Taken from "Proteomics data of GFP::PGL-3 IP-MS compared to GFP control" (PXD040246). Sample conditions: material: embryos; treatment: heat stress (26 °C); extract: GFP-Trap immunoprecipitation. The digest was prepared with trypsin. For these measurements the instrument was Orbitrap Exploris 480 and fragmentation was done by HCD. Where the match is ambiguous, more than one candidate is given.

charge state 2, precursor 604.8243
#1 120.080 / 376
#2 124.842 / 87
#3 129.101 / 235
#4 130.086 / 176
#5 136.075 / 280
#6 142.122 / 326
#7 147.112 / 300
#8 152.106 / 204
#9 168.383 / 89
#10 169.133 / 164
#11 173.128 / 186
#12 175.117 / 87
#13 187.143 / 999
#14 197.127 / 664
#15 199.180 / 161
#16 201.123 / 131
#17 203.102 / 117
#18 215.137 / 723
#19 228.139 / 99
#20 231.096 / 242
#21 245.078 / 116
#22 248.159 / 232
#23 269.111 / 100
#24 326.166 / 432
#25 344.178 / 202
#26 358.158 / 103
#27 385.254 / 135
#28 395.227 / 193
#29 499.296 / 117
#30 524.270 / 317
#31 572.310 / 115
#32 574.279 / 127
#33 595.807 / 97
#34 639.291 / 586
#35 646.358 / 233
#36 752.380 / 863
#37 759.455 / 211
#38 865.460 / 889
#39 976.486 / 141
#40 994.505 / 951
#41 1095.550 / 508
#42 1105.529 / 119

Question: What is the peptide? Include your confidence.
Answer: {"LTELLDEFTK": "99%"}

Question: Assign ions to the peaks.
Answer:
immonium F: 120.080
y(1)-H2O: 129.101
y(1)-NH3: 130.086
y(1): 147.112
a(2): 187.143
b(2)-H2O: 197.127
int(TE-CO): 203.102
b(2): 215.137
int(TE): 231.096
int(DE): 245.078
y(2): 248.159
b(3)-H2O: 326.166
b(3): 344.178
int(LDE): 358.158
y(3): 395.227
y(4): 524.270
p-H2O++: 595.807
y(5): 639.291
y(6): 752.380
y(7): 865.460
y(8)-H2O: 976.486
y(8): 994.505
y(9): 1095.550

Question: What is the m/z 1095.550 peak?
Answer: The peak at m/z 1095.550 is the ion y(9), which here means the last 9 residues (TELLDEFTK), charge 1+.

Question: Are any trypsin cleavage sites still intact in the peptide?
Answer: No missed cleavages.